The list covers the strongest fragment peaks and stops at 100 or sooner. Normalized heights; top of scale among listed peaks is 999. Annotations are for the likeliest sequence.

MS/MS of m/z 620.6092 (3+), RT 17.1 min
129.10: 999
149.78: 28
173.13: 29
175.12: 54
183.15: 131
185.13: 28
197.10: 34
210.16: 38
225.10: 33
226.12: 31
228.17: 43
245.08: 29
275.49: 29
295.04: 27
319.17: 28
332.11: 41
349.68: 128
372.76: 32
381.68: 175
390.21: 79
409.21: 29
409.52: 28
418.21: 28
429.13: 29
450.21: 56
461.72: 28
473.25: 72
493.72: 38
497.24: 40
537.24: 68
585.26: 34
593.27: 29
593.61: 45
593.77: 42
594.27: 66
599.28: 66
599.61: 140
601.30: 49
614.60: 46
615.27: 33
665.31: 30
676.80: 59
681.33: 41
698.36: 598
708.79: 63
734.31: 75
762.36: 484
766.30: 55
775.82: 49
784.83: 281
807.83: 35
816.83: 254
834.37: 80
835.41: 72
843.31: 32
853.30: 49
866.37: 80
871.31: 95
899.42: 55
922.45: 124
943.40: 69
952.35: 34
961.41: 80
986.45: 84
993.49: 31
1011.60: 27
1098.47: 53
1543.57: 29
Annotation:
| m/z | ion |
|---|---|
| 175.12 | y1 +R |
| 319.17 | y3 +GS |
| 390.21 | y4 +A |
| 537.24 | y5 +M[+15.9949] |
| 665.31 | y6 +Q |
| 762.36 | y7 +P |
| 381.68 | y7^2 |
| 899.42 | y8 +H |
| 450.21 | y8^2 |
| 986.45 | y9 +S |
| 493.72 | y9^2 |
| 593.77 | y11^2 +EA |
| 708.79 | y13^2 +DD |
| 766.30 | y14^2 +D |
| 816.83 | y15^2 +T |
| 866.37 | y16^2 +V |
| 228.17 | b2 +KV |
| 961.41 | b9 |
| 1098.47 | b10 +H |
| 473.25 | y5-CH4SO |
| 601.30 | y6-CH4SO |
| 698.36 | y7-CH4SO |
| 349.68 | y7-CH4SO^2 |
| 835.41 | y8-CH4SO |
| 418.21 | y8-CH4SO^2 |
| 922.45 | y9-CH4SO |
| 461.72 | y9-CH4SO^2 |
| 993.49 | y10-CH4SO |
| 585.26 | y11-NH3^2 |
| 676.80 | y13-CH4SO^2 |
| 734.31 | y14-CH4SO^2 |
| 784.83 | y15-CH4SO^2 |
| 807.83 | y15-H2O^2 |
| 834.37 | y16-CH4SO^2 |
| 210.16 | b2-H2O |
| 943.40 | b9-H2O |
| 599.28 | parent-CH4SO^3 |
| 614.60 | parent-H2O^3 |
| 332.11 | int(TDD) |
| 599.61 | parent-CH4SO^3 iso1 |
Sequences that fit:
1. KVTDDDEASHPQM[+15.9949]AGSR [firm]
PTMs: oxidation on M13 | Elemental formula: C73H118N24O31S | Calculated mass: 1858.8116 Da | Bonds covered: 13 of 16 | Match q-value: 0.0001 | Protein's organism: Marchantia polymorpha | Order not fixed by the main ion series: E7-A8, G15-S16

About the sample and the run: The sample was prepared from Marchantia polymorpha. The proteins underwent trypsin digestion. Tandem mass spectra were obtained on Orbitrap Exploris 480 by means of HCD fragmentation.